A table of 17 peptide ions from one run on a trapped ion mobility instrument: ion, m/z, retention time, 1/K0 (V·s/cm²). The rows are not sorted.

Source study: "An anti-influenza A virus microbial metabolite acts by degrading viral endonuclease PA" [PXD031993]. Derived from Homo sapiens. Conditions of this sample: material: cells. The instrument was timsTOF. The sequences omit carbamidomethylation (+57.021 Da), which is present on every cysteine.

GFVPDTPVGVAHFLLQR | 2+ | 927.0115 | 80.9 min | 1.255
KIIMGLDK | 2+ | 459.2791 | 23.8 min | 0.826
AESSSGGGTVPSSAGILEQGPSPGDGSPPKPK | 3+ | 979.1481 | 37.1 min | 1.175
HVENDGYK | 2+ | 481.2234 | 6.6 min | 0.840
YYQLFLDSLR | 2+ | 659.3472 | 72.7 min | 0.975
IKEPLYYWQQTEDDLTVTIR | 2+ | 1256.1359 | 75.9 min | 1.328
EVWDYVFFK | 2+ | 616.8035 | 79.5 min | 0.928
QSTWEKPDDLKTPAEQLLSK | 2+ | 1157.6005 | 49.2 min | 1.264
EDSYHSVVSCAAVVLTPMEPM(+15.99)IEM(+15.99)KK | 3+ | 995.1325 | 69.6 min | 1.216
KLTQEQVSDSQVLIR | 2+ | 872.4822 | 31.9 min | 1.089
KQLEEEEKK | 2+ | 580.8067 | 6.0 min | 0.893
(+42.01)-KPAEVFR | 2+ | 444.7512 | 16.2 min | 0.806
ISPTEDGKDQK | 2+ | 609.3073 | 38.1 min | 0.913
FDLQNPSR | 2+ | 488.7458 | 26.6 min | 0.851
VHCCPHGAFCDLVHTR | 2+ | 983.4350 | 23.8 min | 1.147
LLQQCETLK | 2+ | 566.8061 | 21.8 min | 0.913
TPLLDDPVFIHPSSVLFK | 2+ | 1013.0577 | 80.0 min | 1.216